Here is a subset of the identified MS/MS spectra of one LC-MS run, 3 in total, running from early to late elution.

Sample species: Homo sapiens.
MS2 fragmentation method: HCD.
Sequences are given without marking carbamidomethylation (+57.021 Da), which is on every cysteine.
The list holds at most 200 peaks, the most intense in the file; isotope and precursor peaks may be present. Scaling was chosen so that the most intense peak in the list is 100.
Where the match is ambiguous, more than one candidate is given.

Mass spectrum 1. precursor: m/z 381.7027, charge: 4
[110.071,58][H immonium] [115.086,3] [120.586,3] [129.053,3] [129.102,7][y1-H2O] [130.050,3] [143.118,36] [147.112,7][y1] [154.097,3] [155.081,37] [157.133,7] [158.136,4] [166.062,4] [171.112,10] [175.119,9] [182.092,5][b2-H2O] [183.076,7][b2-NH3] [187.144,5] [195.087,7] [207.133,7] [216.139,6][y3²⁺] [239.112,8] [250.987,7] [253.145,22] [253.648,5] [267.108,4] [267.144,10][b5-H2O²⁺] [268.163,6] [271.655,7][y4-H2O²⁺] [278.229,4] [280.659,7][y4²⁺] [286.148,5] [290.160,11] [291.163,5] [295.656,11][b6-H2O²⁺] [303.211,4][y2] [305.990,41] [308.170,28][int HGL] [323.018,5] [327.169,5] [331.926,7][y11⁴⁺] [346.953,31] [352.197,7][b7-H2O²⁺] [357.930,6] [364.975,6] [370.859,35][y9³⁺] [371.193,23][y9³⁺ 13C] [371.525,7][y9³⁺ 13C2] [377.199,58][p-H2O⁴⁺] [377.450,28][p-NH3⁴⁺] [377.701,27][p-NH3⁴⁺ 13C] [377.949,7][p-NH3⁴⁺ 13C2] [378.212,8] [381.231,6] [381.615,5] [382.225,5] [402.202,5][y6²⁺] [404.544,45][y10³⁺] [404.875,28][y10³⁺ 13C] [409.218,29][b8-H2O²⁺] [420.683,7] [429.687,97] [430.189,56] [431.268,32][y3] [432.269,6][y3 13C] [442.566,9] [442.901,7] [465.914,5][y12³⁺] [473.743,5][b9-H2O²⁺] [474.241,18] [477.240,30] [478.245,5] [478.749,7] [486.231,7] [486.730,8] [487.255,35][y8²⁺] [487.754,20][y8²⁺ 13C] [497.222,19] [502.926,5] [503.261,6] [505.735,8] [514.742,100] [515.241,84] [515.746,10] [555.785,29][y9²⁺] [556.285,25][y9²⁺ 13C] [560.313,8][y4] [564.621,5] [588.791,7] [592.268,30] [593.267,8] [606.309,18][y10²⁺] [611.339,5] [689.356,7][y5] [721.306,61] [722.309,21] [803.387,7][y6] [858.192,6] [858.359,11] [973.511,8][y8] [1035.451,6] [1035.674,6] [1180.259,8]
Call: QALTHGLNEEQRK (prob. 99%)

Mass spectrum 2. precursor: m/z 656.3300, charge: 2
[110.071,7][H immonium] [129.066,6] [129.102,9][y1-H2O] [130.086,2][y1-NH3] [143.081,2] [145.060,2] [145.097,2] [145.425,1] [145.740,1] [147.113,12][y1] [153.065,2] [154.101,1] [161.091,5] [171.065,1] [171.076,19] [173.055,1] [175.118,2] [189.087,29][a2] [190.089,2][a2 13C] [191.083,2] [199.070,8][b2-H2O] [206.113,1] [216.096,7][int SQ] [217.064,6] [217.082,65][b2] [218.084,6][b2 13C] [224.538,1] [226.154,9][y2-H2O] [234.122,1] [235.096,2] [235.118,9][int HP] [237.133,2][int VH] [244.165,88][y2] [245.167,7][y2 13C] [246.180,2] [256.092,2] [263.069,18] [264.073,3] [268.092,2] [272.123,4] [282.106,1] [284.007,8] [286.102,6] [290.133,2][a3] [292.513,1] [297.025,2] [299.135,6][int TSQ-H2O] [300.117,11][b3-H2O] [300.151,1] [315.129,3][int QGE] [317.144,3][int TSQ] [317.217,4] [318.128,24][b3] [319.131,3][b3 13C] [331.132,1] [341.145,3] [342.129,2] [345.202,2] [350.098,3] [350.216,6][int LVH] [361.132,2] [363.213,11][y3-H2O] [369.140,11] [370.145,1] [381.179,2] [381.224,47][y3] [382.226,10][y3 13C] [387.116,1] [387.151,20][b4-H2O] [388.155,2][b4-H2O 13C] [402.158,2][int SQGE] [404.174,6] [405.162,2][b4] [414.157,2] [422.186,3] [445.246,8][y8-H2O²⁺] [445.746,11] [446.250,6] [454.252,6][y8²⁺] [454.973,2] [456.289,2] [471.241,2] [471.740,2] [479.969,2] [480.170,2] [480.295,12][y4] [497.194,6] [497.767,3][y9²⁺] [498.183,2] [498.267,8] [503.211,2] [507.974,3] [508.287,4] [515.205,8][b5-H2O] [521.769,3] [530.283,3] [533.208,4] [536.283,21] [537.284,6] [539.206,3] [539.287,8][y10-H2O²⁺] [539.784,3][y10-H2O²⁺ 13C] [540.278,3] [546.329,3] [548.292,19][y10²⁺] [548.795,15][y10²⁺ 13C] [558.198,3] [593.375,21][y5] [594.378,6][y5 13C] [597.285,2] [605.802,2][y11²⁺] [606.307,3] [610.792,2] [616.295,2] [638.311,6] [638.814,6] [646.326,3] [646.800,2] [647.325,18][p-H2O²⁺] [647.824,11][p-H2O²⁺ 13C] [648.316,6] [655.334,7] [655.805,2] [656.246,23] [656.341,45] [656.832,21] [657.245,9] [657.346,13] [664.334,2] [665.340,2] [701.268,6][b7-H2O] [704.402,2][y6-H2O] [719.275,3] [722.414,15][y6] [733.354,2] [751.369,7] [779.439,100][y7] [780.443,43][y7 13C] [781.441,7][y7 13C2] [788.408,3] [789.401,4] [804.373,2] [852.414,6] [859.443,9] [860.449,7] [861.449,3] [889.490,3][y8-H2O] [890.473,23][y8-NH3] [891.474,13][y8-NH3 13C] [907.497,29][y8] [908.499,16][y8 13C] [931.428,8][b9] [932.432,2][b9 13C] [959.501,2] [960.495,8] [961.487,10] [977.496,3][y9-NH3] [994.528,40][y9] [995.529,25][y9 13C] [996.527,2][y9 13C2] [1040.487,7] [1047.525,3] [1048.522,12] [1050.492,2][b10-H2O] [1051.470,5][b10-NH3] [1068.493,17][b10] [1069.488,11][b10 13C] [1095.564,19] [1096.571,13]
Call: TDTSQGELVHPK (prob. 99%)

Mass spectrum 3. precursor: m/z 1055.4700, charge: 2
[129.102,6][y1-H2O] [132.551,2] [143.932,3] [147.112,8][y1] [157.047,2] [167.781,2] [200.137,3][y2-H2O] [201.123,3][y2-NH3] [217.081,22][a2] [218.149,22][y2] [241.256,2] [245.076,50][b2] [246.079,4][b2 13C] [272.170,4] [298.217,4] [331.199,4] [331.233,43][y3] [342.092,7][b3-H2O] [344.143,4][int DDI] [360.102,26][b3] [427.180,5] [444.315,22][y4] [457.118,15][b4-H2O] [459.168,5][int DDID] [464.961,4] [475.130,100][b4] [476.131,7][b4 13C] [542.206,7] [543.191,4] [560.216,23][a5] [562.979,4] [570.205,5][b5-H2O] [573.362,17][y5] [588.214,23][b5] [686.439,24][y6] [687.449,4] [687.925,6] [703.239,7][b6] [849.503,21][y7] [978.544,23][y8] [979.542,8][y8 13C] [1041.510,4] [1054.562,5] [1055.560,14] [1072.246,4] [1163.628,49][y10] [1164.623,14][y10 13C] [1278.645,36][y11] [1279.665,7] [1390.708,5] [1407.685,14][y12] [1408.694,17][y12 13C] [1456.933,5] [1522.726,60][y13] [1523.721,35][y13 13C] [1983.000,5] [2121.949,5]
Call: DEDDIDEDGQEYLEILAK (prob. 99%)